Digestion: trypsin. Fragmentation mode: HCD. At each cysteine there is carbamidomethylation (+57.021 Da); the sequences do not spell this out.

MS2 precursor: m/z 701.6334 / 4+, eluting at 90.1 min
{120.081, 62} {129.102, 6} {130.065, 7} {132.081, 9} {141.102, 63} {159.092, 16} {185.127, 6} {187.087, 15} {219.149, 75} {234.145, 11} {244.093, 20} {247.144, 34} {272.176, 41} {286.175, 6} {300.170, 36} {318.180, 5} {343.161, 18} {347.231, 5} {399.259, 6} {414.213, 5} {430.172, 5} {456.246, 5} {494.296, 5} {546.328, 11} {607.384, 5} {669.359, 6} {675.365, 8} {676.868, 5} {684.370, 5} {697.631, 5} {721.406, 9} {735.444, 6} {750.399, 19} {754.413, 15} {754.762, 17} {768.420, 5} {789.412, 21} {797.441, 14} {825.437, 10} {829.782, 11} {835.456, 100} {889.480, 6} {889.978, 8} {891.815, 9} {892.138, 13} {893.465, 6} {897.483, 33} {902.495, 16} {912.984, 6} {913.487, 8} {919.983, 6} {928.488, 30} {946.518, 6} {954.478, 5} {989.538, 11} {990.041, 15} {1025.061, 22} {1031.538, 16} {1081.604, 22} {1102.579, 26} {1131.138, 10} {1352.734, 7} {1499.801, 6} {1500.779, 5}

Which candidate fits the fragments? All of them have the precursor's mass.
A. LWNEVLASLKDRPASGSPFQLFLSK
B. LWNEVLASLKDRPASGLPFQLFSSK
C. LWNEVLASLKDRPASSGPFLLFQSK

Best fit: A
Matched ions (b and y): 19 for A, 15 for B and 17 for C.

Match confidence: 99%
Ion assignments: 120.081: imm F, 129.102: y1-H2O, 159.092: imm W, 185.127: internal LA, 234.145: y2, 244.093: internal NE, 272.176: a2, 300.170: b2, 343.161: internal NEV, 347.231: y3, 414.213: b3, 430.172: internal WNE, 456.246: internal NEVL, 494.296: y4, 607.384: y5, 721.406: y20^3, 735.444: y6, 797.441: b14^2, 825.437: y15^2, 835.456: y23^3, 889.480: y16^2, 889.978: y16^2 iso1, 897.483: y24^3, 912.984: b17^2, 913.487: b8, 989.538: y18^2, 990.041: y18^2 iso1, 1025.061: y19^2, 1081.604: y20^2, 1131.138: y21^2